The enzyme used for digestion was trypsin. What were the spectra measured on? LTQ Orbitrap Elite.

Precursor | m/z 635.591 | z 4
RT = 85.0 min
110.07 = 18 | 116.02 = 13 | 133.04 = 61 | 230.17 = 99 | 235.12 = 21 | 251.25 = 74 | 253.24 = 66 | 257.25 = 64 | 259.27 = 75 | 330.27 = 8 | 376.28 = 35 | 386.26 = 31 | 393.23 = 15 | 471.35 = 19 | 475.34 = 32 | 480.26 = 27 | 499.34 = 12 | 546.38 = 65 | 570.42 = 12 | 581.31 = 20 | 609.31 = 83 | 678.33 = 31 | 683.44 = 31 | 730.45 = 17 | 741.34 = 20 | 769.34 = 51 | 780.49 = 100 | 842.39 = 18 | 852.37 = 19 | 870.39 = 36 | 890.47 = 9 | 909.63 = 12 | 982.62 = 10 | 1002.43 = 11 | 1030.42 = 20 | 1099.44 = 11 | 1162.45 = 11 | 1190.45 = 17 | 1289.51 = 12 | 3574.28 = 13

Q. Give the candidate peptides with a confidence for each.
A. (+229.16)-YSEC(+57.02)TC(+57.02)C(+57.02)VIK(+229.16)PHAVK(+229.16)
ID confidence: almost certain, 99%
Other contenders: n/a

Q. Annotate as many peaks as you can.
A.
| m/z | ion |
|---|---|
| 376.28 | y1 +K(+229.16) |
| 475.34 | y2 +V |
| 546.38 | y3 +A |
| 683.44 | y4 +H |
| 780.49 | y5 +P |
| 393.23 | b1 +(+229.16)-Y |
| 480.26 | b2 +S |
| 609.31 | b3 +E |
| 769.34 | b4 +C(+57.02) |
| 870.39 | b5 +T |
| 1030.42 | b6 +C(+57.02) |
| 1190.45 | b7 +C(+57.02) |
| 1289.51 | b8 +V |
| 852.37 | b5-H2O |
| 581.31 | a3 |
| 741.34 | a4 |
| 842.39 | a5 |
| 1002.43 | a6 |
| 1162.45 | a7 |
| 235.12 | int. PH |
| 471.35 | int. IK(+229.16) |
| 570.42 | int. VIK(+229.16) |
| 730.45 | int. C(+57.02)VIK(+229.16) |
| 110.07 | imm H |
| 133.04 | imm C(cam) |
| 230.17 | intact tag |

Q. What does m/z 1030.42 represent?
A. The ion at m/z 1030.42 is b6, corresponding to the first 6 residues (YSECTC), charge 1+.

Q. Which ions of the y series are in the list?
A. y1, y2, y3, y4 and y5.